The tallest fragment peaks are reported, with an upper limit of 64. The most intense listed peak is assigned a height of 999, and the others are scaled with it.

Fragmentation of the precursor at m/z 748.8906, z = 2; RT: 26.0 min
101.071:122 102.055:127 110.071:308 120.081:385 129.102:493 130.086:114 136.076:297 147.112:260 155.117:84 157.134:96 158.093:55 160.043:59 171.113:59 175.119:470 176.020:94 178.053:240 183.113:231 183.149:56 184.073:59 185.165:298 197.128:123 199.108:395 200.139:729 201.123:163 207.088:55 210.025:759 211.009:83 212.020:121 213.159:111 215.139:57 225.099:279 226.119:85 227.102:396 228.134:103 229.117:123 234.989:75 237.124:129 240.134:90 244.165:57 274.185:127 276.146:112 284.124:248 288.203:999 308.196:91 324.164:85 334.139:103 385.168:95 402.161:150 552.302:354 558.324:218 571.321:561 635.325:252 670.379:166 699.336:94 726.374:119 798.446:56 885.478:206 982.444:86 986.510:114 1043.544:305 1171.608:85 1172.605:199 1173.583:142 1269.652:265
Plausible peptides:
1) NLPQ[+0.9840]GTSQVPADLR: 0.98
Calculated mass: 1495.7631 Da
Intensity explained: 38%
Backbone bonds with an ion: 9 of 13
Protein's organism: Homo sapiens
Order not fixed by the main ion series: N1-L2, G5-T6, P10-D12
Fragment annotation: imm Q = 101.071 | y(1)-NH3 = 158.093 | y(1) = 175.119 | a(2) = 200.139 | b(2) = 228.134 | internal-PQ[+0.9840]G = 284.124 | y(2) = 288.203 | internal-PQ[+0.9840]GT = 385.168 | y(5) = 571.321 | y(12)^2 = 635.325 | y(6) = 670.379 | b(7) = 699.336 | y(7) = 798.446 | y(8) = 885.478 | y(10) = 1043.544 | y(11) = 1172.605 | y(12) = 1269.652

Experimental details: Source organism: Homo sapiens. Experimental condition: run type: fraction series; material: post-mortem brain tissue; clinical group: dementia; fraction: ERLIC fraction 06. Protein cleavage by trypsin. The technique used to fragment the peptides was HCD.